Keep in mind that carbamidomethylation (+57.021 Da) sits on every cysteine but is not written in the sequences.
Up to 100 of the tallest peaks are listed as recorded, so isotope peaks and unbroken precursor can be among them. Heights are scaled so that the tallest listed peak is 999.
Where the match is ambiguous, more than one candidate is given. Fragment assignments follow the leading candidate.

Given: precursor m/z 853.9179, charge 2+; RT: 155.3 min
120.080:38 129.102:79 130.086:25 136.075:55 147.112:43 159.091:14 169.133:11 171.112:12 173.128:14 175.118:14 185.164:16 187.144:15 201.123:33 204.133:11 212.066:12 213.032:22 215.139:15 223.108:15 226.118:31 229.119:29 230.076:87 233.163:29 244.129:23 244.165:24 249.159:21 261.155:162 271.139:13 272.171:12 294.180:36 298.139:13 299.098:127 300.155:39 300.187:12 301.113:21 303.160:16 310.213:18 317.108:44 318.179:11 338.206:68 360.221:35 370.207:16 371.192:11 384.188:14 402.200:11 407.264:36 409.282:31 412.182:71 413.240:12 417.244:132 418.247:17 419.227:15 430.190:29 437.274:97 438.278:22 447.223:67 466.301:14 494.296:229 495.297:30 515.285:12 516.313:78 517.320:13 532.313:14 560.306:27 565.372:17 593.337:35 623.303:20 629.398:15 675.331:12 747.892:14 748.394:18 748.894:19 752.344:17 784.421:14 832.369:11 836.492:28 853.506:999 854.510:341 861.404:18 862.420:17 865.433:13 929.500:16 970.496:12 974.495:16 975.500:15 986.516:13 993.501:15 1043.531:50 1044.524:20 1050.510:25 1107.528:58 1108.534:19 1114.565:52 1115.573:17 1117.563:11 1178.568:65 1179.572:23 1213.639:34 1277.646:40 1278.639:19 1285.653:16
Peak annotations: 147.112 = y1 +K, 623.303 = y5, 752.344 = y6 +E, 865.433 = y7 +I, 993.501 = y9 +GA, 1050.510 = y10 +G, 1107.528 = y11 +G, 1178.568 = y12 +A, 1277.646 = y13 +V, 230.076 = b2 +ND, 317.108 = b3 +S, 430.190 = b4 +I, 129.102 = y1-H2O, 130.086 = y1-NH3, 986.516 = y10-CH4SO, 1043.531 = y11-CH4SO, 1114.565 = y12-CH4SO, 1213.639 = y13-CH4SO, 212.066 = b2-H2O, 299.098 = b3-H2O, 412.182 = b4-H2O, 402.200 = a4, 371.192 = GAIE internal, 1108.534 = y11 iso1, 1115.573 = y12-CH4SO iso1, 1179.572 = y12 iso1, 1278.639 = y13 iso1
Likeliest peptide: NDSIVAGGGAIEM(+15.99)ELSK [99%]
PTMs: oxidation on M13; Elemental formula: C70H119N19O28S; Precursor mass error: +1.2 ppm; Bonds covered: 11 of 16; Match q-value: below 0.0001; From protein: T-complex protein 1 subunit eta (cct7, Q8JHG7); Species: Danio rerio; Order not fixed by the main ion series: N1-D2, G9-A10, M13-S16

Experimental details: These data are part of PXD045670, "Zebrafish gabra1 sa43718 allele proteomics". This sample is of Danio rerio origin. Sample details: material: whole brain homogenate. Peptides were generated by digestion with trypsin. Mass spectrometer used: Q Exactive.